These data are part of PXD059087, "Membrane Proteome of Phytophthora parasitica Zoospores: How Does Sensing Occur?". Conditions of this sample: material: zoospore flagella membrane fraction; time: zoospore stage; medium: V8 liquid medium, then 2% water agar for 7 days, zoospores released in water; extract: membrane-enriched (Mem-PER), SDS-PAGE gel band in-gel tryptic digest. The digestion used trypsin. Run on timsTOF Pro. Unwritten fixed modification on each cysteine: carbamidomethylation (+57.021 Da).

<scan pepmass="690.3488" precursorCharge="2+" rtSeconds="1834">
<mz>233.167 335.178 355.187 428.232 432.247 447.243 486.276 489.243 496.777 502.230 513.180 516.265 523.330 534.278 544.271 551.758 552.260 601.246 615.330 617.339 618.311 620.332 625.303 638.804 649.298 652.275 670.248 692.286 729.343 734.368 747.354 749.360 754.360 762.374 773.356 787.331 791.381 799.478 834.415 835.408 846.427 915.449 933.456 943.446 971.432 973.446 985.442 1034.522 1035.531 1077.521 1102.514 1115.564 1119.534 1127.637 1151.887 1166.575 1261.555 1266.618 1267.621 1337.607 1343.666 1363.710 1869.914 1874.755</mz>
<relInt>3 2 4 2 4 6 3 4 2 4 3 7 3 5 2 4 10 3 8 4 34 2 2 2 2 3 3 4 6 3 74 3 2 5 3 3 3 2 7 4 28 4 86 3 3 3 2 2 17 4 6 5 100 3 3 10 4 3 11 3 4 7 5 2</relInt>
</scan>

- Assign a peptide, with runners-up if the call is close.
  LFWSVEGEEGVK
P(correct): 99%

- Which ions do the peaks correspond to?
  432.25	y4
618.31	y6
747.35	y7
846.43	y8
933.46	y9
1119.53	y10
1266.62	y11
447.24	b3
534.28	b4
762.37	b6
544.27	y5-NH3
729.34	y7-H2O
915.45	y9-H2O
1102.51	y10-NH3
551.76	y10-NH3++
516.27	b4-H2O
615.33	b5-H2O
233.17	a2
502.23	int(WSVE)

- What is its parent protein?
  Crooked neck protein 1 (AM587_10009570, W2M6S9), residues 115 to 126.

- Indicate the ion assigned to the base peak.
  Peak m/z 1119.534 -> y10: the last 10 residues (WSVEGEEGVK), charge 1+.

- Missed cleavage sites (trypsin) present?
  None were missed.

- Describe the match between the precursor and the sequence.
  Error +4.5 ppm vs. calculated m/z 690.3457.